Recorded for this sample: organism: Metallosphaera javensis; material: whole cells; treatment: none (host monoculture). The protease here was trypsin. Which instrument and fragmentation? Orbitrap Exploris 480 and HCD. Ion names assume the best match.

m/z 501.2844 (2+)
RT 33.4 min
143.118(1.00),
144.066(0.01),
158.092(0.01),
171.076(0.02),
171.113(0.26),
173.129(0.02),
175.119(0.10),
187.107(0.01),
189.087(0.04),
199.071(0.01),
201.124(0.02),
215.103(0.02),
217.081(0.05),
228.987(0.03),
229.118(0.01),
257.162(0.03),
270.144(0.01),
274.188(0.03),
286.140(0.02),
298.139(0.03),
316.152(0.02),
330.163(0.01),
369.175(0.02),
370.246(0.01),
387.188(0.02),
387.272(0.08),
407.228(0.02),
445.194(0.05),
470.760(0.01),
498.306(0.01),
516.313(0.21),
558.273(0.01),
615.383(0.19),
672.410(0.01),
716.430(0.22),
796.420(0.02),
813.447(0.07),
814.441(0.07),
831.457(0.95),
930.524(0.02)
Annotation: 143.118 = a_2, 831.457 = y_7, 171.113 = b_2, 716.430 = y_6, 516.313 = y_4, 615.383 = y_5, 175.119 = y_1, 387.272 = y_3, 813.447 = y_7-H2O, 445.194 = internal DTVE, 217.081 = internal DT, 189.087 = internal DT-CO, 298.139 = internal VDT-H2O, 274.188 = y_2, 257.162 = y_2-NH3, 316.152 = internal VDT, 286.140 = b_3, 407.228 = y_7-H2O(2+), 201.124 = internal TV, 369.175 = b_4-H2O, 215.103 = internal VD, 930.524 = y_8, 173.129 = internal TV-CO, 387.188 = b_4, 370.246 = y_3-NH3, 229.118 = internal VE, 498.306 = y_4-H2O, 199.071 = internal DT-H2O, 158.092 = y_1-NH3, 187.107 = internal VD-CO, 330.163 = internal TVE
Putative peptide: AVDTVEIVR
Conf.: high
Chemical formula: C43H76N12O15
Theoretical neutral mass: 1000.5553 Da
Error: -1.1 ppm
Neutral mass: 1000.554 Da
Residues whose order the peaks leave open: none